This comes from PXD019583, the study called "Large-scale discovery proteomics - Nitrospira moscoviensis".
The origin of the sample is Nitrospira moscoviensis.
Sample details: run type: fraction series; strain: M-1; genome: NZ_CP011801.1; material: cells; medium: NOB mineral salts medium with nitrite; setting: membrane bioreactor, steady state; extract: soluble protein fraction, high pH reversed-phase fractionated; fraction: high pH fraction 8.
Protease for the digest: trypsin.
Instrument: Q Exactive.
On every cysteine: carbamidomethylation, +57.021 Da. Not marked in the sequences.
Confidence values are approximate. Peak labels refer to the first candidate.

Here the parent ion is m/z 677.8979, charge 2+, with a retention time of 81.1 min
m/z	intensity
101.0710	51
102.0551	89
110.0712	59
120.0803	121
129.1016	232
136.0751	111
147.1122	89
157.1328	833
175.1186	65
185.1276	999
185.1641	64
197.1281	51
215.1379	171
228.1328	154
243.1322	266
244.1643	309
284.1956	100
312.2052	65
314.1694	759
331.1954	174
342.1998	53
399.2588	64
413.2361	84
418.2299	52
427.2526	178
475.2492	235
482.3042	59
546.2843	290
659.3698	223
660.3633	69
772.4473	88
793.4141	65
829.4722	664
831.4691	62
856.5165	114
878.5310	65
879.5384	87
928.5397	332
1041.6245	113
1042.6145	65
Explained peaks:
  102.0551 imm. E
  129.1016 y1-H2O
  147.1122 y1
  157.1328 a2
  185.1276 b2
  215.1379 internal-LE-CO
  243.1322 internal-LE
  244.1643 y2
  284.1956 internal-GLL
  314.1694 b3
  331.1954 y3
  342.1998 internal-ELV
  399.2588 a4
  418.2299 y4
  427.2526 b4
  475.2492 y5
  546.2843 y6
  659.3698 y7
  772.4473 y8
  829.4722 y9
  928.5397 y10
  1041.6245 y11
First choice: ALELVGLLAGSSPK
Conf.: secure
Calculated mass: 1353.7868 Da
Mass error: -4.1 ppm
Intensity explained: 82%
Bond coverage: 12 of 13
From protein: Uncharacterized protein (NITMOv2_4574, A0A0K2GK18)
Position in protein: 62-75
Protein's organism: Nitrospira moscoviensis